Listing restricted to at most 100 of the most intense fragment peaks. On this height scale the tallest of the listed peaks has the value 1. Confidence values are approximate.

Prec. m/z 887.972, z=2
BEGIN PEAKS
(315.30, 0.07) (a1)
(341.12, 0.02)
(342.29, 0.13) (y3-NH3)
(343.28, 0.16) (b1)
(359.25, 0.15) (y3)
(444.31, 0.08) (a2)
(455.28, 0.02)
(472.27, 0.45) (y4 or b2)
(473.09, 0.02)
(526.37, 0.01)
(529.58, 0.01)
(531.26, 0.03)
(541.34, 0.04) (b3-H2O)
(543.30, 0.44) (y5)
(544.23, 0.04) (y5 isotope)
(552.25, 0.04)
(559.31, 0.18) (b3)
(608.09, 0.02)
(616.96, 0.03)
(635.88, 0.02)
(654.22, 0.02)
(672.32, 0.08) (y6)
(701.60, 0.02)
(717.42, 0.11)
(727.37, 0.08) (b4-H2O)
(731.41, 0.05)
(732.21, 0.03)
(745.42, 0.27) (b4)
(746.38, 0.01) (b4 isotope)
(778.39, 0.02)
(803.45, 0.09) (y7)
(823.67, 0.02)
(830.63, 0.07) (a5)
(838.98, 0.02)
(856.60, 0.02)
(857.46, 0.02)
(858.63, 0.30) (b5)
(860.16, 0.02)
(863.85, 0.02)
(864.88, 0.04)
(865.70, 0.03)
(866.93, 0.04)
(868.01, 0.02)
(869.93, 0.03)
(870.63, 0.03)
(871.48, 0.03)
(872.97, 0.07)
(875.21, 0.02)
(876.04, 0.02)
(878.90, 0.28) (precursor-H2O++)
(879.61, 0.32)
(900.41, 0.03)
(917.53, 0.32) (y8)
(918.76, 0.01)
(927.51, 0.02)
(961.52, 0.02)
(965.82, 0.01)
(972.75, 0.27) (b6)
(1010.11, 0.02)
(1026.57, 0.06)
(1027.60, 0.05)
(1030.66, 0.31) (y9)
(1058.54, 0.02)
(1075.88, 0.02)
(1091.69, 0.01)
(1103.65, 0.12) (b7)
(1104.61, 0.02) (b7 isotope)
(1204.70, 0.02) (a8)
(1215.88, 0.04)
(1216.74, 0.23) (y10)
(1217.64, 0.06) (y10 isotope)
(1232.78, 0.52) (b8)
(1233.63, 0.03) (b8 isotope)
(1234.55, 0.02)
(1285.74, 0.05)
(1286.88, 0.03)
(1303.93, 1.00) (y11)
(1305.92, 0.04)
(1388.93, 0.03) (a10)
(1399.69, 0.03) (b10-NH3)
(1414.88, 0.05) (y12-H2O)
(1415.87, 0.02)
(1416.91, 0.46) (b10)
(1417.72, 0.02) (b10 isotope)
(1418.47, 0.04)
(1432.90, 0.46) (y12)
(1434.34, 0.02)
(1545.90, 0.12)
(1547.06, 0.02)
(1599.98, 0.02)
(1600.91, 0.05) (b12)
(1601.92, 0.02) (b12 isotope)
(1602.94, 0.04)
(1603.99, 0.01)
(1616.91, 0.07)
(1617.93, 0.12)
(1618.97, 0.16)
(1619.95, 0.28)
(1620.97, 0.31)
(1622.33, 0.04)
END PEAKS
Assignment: (tmt)-LESWINMEALPSR
Certainty: 99%
Other candidates: n/a
Elemental formula: C76[13C]4H128N19[15N]O23S
Monoisotopic mass: 1773.9286 Da
Cleavages seen: 10 of 12
From protein: Eukaryotic translation initiation factor 4G (PAPYR_1561, A0ABQ8URW8)
Precursor neutral mass: 1773.929 Da

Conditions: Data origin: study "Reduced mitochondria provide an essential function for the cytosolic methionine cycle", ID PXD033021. Source organism: Paratrimastix pyriformis. Sample conditions: material: cells; tmt channels: differential centrifugation subcellular fractions (LOPIT). The protein sample was treated with trypsin for digestion. These are CID spectra acquired on Orbitrap Fusion. The fragment scans are low resolution (about ±0.5 m/z).